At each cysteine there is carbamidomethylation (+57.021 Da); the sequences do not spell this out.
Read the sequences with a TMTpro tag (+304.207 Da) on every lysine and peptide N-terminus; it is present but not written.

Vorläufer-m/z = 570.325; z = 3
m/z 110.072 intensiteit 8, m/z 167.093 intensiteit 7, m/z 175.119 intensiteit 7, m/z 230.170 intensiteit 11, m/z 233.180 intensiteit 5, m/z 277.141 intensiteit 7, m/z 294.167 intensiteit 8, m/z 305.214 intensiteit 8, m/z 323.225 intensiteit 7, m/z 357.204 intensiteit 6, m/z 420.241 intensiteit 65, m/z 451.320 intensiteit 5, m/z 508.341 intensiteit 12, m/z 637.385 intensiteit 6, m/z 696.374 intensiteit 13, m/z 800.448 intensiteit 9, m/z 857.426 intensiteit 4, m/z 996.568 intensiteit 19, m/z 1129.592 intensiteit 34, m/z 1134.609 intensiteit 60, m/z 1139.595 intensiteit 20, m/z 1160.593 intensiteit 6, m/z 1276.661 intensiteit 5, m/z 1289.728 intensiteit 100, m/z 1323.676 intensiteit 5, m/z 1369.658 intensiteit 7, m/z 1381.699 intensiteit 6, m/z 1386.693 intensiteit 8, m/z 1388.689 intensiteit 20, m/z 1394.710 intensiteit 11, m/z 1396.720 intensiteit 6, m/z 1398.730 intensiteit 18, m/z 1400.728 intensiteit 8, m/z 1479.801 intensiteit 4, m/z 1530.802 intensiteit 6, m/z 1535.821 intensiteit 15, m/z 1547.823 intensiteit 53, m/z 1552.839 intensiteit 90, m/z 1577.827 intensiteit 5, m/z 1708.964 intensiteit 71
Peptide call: DHRPVYEGK (secure)
Modified residues: only the fixed ones
Molecular formula: C64[13C]14H123N17[15N]4O21
Explained intensity: 42%
Backbone bonds with an ion: 6 of 8
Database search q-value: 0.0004
Protein's organism: Python bivittatus
Observed mass: 1707.953 Da
Residues the ladder does not order: H2-R3, P4-V5
Annotation: imm H (110.072), cleaved tag (305.214), b3^2+ (357.204), b1 (420.241), y1 (451.320), y2 (508.341), y3 (637.385), b3-NH3 (696.374), y4 (800.448), y6 (996.568), y8 (1289.728), precursor (1708.964)

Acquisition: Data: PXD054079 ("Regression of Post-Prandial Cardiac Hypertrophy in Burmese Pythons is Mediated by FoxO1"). The sample was obtained from Python bivittatus. Experimental condition: material: heart ventricle tissue; mixed: pooled feeding timepoints (TMT multiplex). The proteins underwent trypsin digestion. Acquired on Q Exactive HF-X. Fragment peaks have been charge-reduced to 1+ wherever their charge could be determined.